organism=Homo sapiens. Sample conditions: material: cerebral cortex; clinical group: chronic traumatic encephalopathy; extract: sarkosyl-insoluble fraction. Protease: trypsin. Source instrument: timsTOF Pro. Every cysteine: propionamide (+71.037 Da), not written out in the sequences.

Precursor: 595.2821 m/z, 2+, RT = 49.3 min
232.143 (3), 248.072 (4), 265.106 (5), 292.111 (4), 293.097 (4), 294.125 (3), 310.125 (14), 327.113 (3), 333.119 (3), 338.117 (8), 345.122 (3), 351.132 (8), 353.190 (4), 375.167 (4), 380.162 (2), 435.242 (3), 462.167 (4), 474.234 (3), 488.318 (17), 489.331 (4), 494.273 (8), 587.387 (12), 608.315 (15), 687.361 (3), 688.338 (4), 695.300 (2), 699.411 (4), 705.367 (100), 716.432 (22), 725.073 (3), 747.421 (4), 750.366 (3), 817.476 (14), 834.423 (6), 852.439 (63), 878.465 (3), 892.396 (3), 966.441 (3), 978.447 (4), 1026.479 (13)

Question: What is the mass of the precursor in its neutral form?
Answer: 1188.550 Da = 2 × (m/z − 1.00728).

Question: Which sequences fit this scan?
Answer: YCFPNYVGR (confidence 0.99)

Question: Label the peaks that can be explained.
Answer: y2 (232.14) | a2 (310.13) | b2 (338.12) | y6(2+) (353.19) | internal PNY (375.17) | internal PNYV (474.23) | y4 (494.27) | y5 (608.32) | y6-NH3 (688.34) | y6 (705.37) | y7 (852.44) | y8 (1026.48)

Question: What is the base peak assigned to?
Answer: m/z 705.367 = y6; the last 6 residues (PNYVGR), charge 1+.

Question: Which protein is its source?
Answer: Beta-centractin (ACTR1B, P42025), residues 33 to 41 (shared; other genes: 1).